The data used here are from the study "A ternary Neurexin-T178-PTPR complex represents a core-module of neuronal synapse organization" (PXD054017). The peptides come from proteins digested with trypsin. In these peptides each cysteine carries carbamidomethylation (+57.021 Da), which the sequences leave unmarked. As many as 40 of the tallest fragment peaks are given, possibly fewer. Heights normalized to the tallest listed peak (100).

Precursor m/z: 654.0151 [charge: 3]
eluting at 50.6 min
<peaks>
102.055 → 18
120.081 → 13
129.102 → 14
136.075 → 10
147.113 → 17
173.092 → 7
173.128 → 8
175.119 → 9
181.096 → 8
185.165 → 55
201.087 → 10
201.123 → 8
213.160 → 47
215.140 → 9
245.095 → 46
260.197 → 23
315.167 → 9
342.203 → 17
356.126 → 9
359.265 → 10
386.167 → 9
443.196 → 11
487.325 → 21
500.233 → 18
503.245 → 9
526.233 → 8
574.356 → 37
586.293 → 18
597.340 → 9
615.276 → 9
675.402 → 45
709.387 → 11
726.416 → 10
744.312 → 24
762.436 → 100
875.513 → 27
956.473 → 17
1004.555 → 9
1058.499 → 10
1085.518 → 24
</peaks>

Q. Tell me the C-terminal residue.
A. It is lysine (K).

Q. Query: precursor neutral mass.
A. Neutral mass = 3 × (m/z − 1.00728) = 1959.023 Da.

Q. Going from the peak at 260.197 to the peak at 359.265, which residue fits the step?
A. Delta = 99.068; match: valine (V) (residue mass 99.068).

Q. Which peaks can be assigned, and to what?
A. 147.113 = y1 +K, 260.197 = y2 +L, 359.265 = y3 +V, 487.325 = y5 +GA, 574.356 = y6 +S, 675.402 = y7 +T, 762.436 = y8 +S, 875.513 = y9 +I, 1004.555 = y10 +E, 213.160 = b2 +VL, 342.203 = b3 +E, 586.293 = b5 +PM[Oxidation], 956.473 = b9, 1085.518 = b10 +E, 129.102 = y1-H2O, 185.165 = a2, 173.092 = internal-TA, 173.128 = internal-IS-CO, 201.087 = internal-AE, 201.123 = internal-IS, 245.095 = internal-PM[Oxidation], 315.167 = internal-SGAV, 443.196 = internal-PM[Oxidation]PT, 500.233 = internal-PTTAE, 615.276 = internal-PM[Oxidation]PTTA, 102.055 = immonium E

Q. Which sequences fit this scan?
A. {"VLEPM[Oxidation]PTTAEISTSGAVLK": "almost certain, 99%"}

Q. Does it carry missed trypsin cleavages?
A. None present.